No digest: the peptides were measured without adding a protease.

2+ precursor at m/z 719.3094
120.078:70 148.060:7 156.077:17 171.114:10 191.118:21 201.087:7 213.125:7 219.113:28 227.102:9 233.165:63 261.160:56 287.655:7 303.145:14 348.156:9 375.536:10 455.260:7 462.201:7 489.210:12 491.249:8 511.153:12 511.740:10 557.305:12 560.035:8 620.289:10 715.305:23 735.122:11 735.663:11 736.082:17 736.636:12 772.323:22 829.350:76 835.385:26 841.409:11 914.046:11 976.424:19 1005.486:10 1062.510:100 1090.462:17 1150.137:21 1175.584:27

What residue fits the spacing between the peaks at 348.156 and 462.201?
Observed difference: 114.045. Matching residue: asparagine (N). Residue mass: 114.043.

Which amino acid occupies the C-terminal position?
It is histidine (H).

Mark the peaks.
829.350: y8
120.078: Imm-F
219.113: b2
715.305: y6
772.323: y7
191.118: a2
976.424: y9
156.077: y1
1090.462: y10
303.145: y2
489.210: y4
227.102: PE internal
348.156: b3
462.201: b4
201.087: AE internal

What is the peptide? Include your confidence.
FAENFGGPEGEFH, probability 99%

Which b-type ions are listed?
b2, b3 and b4.

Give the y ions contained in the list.
y1, y2, y4, y6, y7, y8, y9 and y10.

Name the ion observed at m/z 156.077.
m/z 156.077: y1, the last residue (H), charge 1+.

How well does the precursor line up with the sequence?
The calculated m/z equals 719.3071; accordingly, the error equals +3.2 ppm.